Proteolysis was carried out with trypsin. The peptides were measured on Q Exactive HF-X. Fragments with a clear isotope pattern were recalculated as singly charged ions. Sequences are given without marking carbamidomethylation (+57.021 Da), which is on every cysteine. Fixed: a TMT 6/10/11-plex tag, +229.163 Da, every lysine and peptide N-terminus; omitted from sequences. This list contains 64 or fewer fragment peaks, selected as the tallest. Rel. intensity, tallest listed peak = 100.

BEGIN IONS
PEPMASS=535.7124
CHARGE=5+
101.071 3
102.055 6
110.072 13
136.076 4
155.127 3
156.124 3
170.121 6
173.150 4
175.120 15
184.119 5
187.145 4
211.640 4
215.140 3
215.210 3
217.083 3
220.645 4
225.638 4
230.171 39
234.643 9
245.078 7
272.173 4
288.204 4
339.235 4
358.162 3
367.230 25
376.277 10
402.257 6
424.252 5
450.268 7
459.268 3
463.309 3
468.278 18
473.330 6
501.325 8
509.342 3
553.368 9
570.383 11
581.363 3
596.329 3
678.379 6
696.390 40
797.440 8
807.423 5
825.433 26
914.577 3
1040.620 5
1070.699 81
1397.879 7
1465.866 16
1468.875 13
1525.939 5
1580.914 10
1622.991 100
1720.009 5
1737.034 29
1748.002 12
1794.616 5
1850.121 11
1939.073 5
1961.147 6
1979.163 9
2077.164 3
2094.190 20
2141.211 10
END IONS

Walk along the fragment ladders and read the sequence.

From precursor m/z 535.7124 and charge 5+, the neutral mass comes to 2673.526 Da.

y ladder (C-terminus first), start = water + proton (19.018):
y1 175.120: +156.102 = R
y? 459.268: +284.148 = possibly Q + R (order not shown)
y? 596.329: +137.061 = H
y? 1040.620: +444.291 = possibly K(+229.16) + S (order not shown)
y? 1397.879: +357.259 = K(+229.16)
y? 1525.939: +128.060 = Q
y? 1622.991: +97.052 = P
y? 1737.034: +114.043 = N
y? 1850.121: +113.087 = L/I
y? 1979.163: +129.042 = E
y? 2094.190: +115.027 = D
The whole peptide (MH+) lies 580.34 above the last y ion, matching an unresolved gap

b-ion ladder, read starting at the N-terminus, from a single proton (1.007):
b1 367.230: +366.223 = H with the terminal +229.16
b2 468.278: +101.048 = T
b3 581.363: +113.085 = L/I
b4 696.390: +115.027 = D
b5 825.433: +129.043 = E

Result: HTLDELNPQK[444.291]H[284.148]R, incomplete where a mass is shown. Each L may be isoleucine.

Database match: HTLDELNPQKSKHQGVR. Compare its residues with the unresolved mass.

SK[+229.1629] accounts for the 444.291 gap (calc. 444.290).
QGV accounts for the 284.148 gap (calc. 284.148).
Peptide mass: 2673.528 Da (calculated).

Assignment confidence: 99%
Assignments:
* 101.071 = Q immonium
* 102.055 = E immonium
* 110.072 = H immonium
* 175.120 = y1
* 184.119 = b1^2
* 187.145 = int TL-CO
* 215.140 = int TL
* 217.083 = int DE-CO
* 225.638 = b2-H2O^2
* 230.171 = whole tag
* 234.643 = b2^2
* 245.078 = int DE
* 339.235 = a1
* 358.162 = int LDE
* 367.230 = b1
* 450.268 = b2-H2O
* 459.268 = y4
* 468.278 = b2
* 553.368 = a3
* 581.363 = b3
* 596.329 = y5
* 678.379 = b4-H2O
* 696.390 = b4
* 797.440 = a5
* 807.423 = b5-H2O
* 825.433 = b5
* 1040.620 = y7
* 1397.879 = y8
* 1525.939 = y9
* 1622.991 = y10
* 1720.009 = y11-NH3
* 1737.034 = y11
* 1850.121 = y12
* 1961.147 = y13-H2O
* 1979.163 = y13
* 2077.164 = y14-NH3
* 2094.190 = y14